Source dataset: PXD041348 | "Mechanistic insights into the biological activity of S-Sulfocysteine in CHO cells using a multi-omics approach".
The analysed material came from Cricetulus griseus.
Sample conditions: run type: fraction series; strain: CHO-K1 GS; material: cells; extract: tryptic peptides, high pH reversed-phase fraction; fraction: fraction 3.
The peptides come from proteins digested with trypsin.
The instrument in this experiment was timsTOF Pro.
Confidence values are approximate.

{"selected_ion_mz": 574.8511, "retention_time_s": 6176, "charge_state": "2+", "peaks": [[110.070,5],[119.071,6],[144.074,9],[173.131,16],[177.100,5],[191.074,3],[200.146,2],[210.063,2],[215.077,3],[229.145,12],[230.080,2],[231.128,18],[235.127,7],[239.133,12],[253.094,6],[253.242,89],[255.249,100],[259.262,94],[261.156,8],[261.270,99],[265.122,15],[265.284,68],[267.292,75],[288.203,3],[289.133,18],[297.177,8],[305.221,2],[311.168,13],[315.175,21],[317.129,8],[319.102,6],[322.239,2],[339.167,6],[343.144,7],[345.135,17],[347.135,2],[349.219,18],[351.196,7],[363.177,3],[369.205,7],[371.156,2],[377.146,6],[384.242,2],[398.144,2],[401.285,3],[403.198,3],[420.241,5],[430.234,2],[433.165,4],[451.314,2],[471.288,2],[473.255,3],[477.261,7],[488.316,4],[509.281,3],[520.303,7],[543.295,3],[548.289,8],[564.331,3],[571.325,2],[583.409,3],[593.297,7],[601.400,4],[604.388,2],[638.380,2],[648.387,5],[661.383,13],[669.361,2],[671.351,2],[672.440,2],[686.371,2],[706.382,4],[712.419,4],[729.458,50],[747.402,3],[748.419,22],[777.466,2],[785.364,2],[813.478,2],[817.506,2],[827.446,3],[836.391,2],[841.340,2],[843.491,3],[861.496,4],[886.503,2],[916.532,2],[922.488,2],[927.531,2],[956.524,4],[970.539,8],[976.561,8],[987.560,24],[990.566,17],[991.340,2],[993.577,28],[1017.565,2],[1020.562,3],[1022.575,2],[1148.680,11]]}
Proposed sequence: (+304.21)-DGALSLLR [90%]
Monoisotopic mass: 1147.6886 Da
Mass error: -0.8 ppm
Cleavages seen: 6 of 7
Source protein: ethanolamine kinase (Etnk1, A0A8C2QIT6)
Position in protein: 31-38
Measured neutral mass: 1147.688 Da
Order not shown by the fragments: L7-R8
Peak identities:
288.203,y2
401.285,y3
420.241,b1
471.288,y4-17
477.261,b2
488.316,y4
520.303,a3
548.289,b3
601.400,y5
661.383,b4
672.440,y6
729.458,y7
748.419,b5
843.491,b6-18
861.496,b6